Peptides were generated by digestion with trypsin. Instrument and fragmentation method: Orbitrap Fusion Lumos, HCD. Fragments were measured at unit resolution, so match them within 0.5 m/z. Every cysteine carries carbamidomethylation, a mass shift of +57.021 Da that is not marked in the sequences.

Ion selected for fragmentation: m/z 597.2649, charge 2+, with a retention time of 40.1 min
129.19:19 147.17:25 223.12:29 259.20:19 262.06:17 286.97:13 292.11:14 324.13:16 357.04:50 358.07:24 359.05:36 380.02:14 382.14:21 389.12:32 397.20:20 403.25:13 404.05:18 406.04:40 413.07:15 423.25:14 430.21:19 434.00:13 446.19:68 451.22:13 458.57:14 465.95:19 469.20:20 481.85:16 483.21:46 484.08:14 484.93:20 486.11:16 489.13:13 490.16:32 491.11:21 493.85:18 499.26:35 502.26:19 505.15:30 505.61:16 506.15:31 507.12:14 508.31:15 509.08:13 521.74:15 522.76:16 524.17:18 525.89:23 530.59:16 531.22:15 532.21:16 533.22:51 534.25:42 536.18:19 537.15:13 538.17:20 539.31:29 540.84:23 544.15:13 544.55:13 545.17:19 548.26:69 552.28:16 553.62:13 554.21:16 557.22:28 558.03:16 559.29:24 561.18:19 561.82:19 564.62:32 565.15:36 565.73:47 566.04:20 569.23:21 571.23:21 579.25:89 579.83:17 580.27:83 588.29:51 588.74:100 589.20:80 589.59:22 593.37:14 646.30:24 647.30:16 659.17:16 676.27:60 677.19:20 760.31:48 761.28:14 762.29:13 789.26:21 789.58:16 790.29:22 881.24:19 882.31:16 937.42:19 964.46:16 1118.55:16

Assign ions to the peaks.
147.17  y1+
389.12  y4+
446.19  y5+
559.29  y6+
646.30  y7+
760.31  y8+
964.46  y10+
483.21  y10++
286.97  b4+
434.00  b5+
548.26  b6+
588.29  p-H2O++
761.28  y8+ iso1

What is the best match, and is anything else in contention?
GGDGM[+15.9949]NSIGGGQK (0.99)